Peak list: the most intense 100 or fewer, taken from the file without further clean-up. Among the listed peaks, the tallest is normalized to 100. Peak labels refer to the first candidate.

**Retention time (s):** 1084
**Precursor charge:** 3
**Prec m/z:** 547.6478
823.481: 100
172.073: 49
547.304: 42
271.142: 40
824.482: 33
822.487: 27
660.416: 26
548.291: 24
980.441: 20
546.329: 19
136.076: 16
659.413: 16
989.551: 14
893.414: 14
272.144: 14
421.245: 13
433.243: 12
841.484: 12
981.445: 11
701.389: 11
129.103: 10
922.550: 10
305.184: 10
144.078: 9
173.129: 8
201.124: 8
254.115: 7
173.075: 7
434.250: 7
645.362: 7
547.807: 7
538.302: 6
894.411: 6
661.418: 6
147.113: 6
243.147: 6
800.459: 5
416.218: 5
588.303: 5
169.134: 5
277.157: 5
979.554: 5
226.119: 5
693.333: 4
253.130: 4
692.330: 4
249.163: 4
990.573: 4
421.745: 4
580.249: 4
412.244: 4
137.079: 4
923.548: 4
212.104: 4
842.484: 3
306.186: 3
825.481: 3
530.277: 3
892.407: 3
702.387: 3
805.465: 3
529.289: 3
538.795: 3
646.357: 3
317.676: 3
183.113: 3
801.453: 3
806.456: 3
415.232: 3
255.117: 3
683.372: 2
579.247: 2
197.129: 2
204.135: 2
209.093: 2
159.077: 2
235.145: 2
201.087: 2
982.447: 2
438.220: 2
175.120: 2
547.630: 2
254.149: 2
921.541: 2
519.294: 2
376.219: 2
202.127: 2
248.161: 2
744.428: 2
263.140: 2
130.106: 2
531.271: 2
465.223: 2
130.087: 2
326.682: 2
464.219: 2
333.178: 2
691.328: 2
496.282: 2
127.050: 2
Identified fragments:
  129.10 y1-H2O
  130.09 y1-NH3
  130.11 y1-H2O 13C
  147.11 y1
  412.24 y8-H2O++
  421.25 y8++
  421.75 y8++ 13C
  496.28 int(PVAEV)
  588.30 b6
  645.36 y6
  683.37 b7-H2O
  701.39 b7
  702.39 b7 13C
  744.43 y7
  800.46 b8
  823.48 y8-H2O
  824.48 y8-H2O 13C
  825.48 y8-H2O 13C2
  841.48 y8
  842.48 y8 13C
  922.55 y9-H2O
  923.55 y9-H2O 13C
  979.55 b10-NH3
Top hit: KTGATELVPVAEVAQK (probable)
Modified residues: none
Calculated mass: 1639.9145 Da
Mass error: +4.3 ppm
Backbone bonds with an ion: 6 of 15
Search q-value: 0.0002
Protein match: Proline--tRNA ligase (proS, A0A8S0WQD2)
Protein positions: 548-563
Neutral mass: 1639.922 Da
Likely also present: ISAELDMEGK (2+, m/z 546.77): b2 201.12, y2 204.14, y3 333.18, y4 464.22, y5 579.25, y6 692.33

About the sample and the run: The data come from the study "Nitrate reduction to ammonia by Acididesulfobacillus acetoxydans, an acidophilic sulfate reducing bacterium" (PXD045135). In terms of species, the sample is from Acididesulfobacillus acetoxydans. Enzyme used for proteolysis: trypsin. Recorded with HCD fragmentation (instrument: Orbitrap Exploris 480).